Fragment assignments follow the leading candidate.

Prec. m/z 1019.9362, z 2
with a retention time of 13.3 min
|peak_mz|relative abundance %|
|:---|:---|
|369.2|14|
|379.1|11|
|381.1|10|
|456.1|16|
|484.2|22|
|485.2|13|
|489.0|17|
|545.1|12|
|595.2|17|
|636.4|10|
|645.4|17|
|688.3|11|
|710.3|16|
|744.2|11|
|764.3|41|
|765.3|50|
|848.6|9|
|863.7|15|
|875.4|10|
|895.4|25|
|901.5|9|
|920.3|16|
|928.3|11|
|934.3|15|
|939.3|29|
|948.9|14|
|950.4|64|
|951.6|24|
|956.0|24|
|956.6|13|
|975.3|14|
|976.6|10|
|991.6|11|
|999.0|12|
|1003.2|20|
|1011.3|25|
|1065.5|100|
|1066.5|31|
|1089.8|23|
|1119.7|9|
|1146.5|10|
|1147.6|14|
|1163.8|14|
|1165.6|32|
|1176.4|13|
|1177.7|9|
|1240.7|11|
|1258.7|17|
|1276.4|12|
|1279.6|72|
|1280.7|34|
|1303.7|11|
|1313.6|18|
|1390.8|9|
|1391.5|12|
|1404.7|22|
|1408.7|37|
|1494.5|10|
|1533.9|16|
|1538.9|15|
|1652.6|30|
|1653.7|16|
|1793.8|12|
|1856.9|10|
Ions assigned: 1065.5: y9, 1279.6: y11, 950.4: y8, 764.3: y6, 1408.7: y12, 1280.7: y11+i, 1066.5: y9+i, 1652.6: y14, 1404.7: b13, 484.2: b5-18, 1653.7: y14+i, 863.7: y7, 1147.6: y10-17, 369.2: b4-18, 1176.4: b11, 1793.8: b16, 1146.5: y10-18, 875.4: b8
Interpretation: ETGVDEEDVDSVEEMEVK (confident)
Modifications: none
Elemental formula: C82H131N19O39S
Explained intensity: 43%
Cleavages seen: 10 of 17
Residues whose order the peaks leave open: E1-V4, D5-E6, E14-E16, V17-K18

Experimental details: Digestion enzyme: trypsin. Spectra were acquired on LTQ Orbitrap Elite. Low-resolution MS/MS; allow 0.5 m/z on fragment masses.